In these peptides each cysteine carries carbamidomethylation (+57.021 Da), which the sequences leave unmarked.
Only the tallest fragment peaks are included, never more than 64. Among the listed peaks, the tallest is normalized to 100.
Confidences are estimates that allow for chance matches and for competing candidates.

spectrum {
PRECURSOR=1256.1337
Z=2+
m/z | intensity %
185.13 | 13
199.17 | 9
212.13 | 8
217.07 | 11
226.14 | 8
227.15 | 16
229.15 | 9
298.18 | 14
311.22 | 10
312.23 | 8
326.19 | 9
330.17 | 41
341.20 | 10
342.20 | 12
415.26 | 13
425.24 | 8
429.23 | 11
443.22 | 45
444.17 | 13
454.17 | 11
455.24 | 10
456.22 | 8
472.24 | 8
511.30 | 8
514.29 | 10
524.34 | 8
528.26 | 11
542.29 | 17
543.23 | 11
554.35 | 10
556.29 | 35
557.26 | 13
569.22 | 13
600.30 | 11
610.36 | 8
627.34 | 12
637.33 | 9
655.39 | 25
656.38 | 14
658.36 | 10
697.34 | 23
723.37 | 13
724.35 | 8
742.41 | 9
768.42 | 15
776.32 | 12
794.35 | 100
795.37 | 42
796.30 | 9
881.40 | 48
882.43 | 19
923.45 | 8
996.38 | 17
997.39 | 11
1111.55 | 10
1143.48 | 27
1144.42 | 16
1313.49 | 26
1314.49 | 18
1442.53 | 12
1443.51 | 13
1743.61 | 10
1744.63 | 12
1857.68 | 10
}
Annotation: y2+ +AK(+8.01) at 226.14, y3+ +D at 341.20, y4+ +D at 456.22, y5+ +S at 543.23, y6+ +G at 600.30, y7+ +P at 697.34, y8+ +P at 794.35, y9+ +S at 881.40, y10+ +D at 996.38, y11+ +F at 1143.48, y13+ +GL at 1313.49, y14+ +E at 1442.53, y17+ +SDV at 1743.61, b2+ +TD at 217.07, b3+ +L at 330.17, b4+ +L at 443.22, b5+ +I at 556.29, b6+ +V at 655.39, b7+ +L at 768.42, y8-H2O+ at 776.32, b2-H2O+ at 199.17, b4-H2O+ at 425.24, b6-H2O+ at 637.33, a4+ at 415.26, a5+ at 528.26, a6+ at 627.34, b4+ M+1 at 444.17, b5+ M+1 at 557.26, b6+ M+1 at 656.38, y8+ M+1 at 795.37, y9+ M+1 at 882.43, y10+ M+1 at 997.39, y11+ M+1 at 1144.42, y13+ M+1 at 1314.49, y14+ M+1 at 1443.51, y17+ M+1 at 1744.63
Likeliest peptide: TDLLIVLSDVEGLFDSPPGSDDAK(+8.01) [firm]
Calculated mass: 2510.2519 Da
Share of listed intensity explained: 71%
Species: Homo sapiens

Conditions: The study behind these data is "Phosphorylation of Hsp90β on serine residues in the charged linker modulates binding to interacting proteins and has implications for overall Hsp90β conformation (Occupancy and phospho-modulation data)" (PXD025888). Taxonomy: Homo sapiens. The mass spectrometer used for acquisition was Orbitrap Fusion. The fragment scans are low resolution (about ±0.5 m/z).